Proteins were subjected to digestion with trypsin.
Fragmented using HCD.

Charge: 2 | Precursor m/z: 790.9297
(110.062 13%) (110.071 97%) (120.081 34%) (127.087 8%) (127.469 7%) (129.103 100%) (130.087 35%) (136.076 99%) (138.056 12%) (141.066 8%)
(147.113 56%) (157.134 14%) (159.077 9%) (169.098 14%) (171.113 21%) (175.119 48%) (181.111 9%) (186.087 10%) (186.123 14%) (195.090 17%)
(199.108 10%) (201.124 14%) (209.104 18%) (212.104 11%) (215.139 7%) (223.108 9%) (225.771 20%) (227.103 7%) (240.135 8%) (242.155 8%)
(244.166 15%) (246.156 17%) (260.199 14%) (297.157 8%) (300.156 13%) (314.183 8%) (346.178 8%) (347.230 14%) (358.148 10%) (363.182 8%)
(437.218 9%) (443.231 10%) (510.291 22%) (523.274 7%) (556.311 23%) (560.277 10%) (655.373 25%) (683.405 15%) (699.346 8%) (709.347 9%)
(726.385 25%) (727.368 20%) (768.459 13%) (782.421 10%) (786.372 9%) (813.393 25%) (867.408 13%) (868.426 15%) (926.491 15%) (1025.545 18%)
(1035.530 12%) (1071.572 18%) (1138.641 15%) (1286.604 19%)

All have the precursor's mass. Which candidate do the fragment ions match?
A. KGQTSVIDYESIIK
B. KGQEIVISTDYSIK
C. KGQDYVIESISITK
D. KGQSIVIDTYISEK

Choice B (KGQEIVISTDYSIK).

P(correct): 99%
Identified fragments: 147.113 = y1, 260.199 = y2, 347.230 = y3, 510.291 = y4, 813.393 = y7, 926.491 = y8, 1025.545 = y9, 1138.641 = y10, 186.123 = b2, 314.183 = b3, 443.231 = b4, 556.311 = b5, 655.373 = b6, 768.459 = b7, 1071.572 = b10, 129.103 = y1-H2O, 130.087 = y1-NH3, 709.347 = y6-NH3, 169.098 = b2-NH3, 297.157 = b3-NH3, 782.421 = p-NH3^2, 136.076 = Y immonium